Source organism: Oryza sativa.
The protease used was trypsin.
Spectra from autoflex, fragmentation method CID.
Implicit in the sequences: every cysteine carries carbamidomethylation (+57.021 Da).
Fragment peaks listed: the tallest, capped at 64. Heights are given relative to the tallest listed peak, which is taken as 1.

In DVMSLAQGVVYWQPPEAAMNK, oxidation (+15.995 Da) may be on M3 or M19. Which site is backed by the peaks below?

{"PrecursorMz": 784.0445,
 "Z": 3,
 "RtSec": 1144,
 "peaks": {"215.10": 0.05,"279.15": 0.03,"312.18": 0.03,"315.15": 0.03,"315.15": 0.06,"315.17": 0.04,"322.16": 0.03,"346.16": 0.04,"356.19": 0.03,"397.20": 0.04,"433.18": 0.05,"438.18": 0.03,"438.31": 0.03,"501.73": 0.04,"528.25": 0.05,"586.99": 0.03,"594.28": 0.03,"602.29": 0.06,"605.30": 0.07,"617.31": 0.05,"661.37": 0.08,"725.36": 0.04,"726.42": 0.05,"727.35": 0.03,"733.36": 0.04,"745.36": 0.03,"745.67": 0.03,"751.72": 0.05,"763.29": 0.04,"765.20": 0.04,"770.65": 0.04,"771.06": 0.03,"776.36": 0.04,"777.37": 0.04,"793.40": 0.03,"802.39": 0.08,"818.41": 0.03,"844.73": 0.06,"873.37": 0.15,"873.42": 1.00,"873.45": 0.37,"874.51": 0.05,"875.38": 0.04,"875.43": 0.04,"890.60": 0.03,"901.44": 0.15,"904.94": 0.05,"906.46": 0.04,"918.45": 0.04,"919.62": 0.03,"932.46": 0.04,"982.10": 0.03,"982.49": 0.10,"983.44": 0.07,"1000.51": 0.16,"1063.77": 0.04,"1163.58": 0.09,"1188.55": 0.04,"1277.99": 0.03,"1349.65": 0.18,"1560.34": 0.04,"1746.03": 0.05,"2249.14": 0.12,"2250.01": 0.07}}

Putting the modification on M19 matches y8 at 873.42, b10 at 1000.51 and b12 at 1349.65; putting it on M3 does not. M19 is the site: DVMSLAQGVVYWQPPEAAM[Oxidation]NK.

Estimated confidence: secure, 99%
Explained peaks: b2 = 215.10, WQ internal = 315.15, AQGV internal = 356.19, b4 = 433.18, b5-H2O = 528.25, y10²⁺ = 594.28, y12²⁺ = 725.36, b7-H2O = 727.35, b7 = 745.36, y7 = 776.36, b8 = 802.39, y8 = 873.42, a9 = 873.45, b9 = 901.44, b10-H2O = 982.49, b10 = 1000.51, b11 = 1163.58, b12 = 1349.65